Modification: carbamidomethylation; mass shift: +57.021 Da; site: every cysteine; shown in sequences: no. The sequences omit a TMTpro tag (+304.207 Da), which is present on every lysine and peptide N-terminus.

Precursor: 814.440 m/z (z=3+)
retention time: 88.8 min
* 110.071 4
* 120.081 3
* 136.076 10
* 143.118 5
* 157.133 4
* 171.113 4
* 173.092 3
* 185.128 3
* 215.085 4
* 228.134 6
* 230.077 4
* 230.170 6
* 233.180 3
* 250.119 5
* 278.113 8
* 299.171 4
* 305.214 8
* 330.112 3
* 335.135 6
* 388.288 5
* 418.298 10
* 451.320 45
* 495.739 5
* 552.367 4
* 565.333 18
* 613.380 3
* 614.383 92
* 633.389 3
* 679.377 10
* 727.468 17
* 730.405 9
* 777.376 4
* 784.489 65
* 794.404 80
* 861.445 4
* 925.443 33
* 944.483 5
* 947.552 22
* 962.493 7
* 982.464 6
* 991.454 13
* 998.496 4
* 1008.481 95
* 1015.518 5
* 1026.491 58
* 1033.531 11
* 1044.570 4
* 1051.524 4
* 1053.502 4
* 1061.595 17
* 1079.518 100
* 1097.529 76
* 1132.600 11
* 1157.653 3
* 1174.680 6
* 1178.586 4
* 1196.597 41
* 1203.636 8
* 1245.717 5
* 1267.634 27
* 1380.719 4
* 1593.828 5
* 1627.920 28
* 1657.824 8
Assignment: LM(+15.99)NDMTAVALNYGIYK [high, 99%]
PTMs: oxidation on M2
Elemental formula: C97[13C]14H179N21[15N]4O31S2
Share of listed intensity explained: 90%
Protein match: Heat shock protein 105 kDa (Hsph1, Q66HA8)
Residues: 170-185
Species: Rattus norvegicus
Marked peaks:
| m/z | ion |
|---|---|
| 136.076 | Imm-Y |
| 143.118 | int AV-CO |
| 157.133 | int AL-CO |
| 171.113 | int AV |
| 173.092 | int TA |
| 185.128 | int AL |
| 228.134 | int LN |
| 230.077 | int ND |
| 250.119 | int NY-CO |
| 278.113 | int NY |
| 299.171 | int ALN |
| 305.214 | whole tag |
| 335.135 | int NYG |
| 418.298 | b1 |
| 451.320 | y1 |
| 565.333 | b2 |
| 614.383 | y2 |
| 679.377 | b3 |
| 727.468 | y3 |
| 730.405 | b4-CH4SO |
| 777.376 | b4-NH3 |
| 784.489 | y4 |
| 794.404 | b4 |
| 861.445 | b5-CH4SO |
| 925.443 | b5 |
| 947.552 | y5 |
| 962.493 | b6-CH4SO |
| 998.496 | a6 |
| 1008.481 | b6-H2O |
| 1026.491 | b6 |
| 1033.531 | b7-CH4SO |
| 1044.570 | y6-NH3 |
| 1061.595 | y6 |
| 1079.518 | b7-H2O |
| 1097.529 | b7 |
| 1132.600 | b8-CH4SO |
| 1157.653 | y7-NH3 |
| 1174.680 | y7 |
| 1178.586 | b8-H2O |
| 1196.597 | b8 |
| 1203.636 | b9-CH4SO |
| 1245.717 | y8 |
| 1267.634 | b9 |
| 1380.719 | b10 |
| 1593.828 | b12-CH4SO |
| 1657.824 | b12 |

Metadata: The sample is from Rattus norvegicus. Sample details: material: hippocampus; time: aged (70 weeks old at start); tmt mix: ethanol gavage and water gavage rats; fraction: 12. Digestion of the proteins employed trypsin. Instrument of acquisition: Q Exactive HF.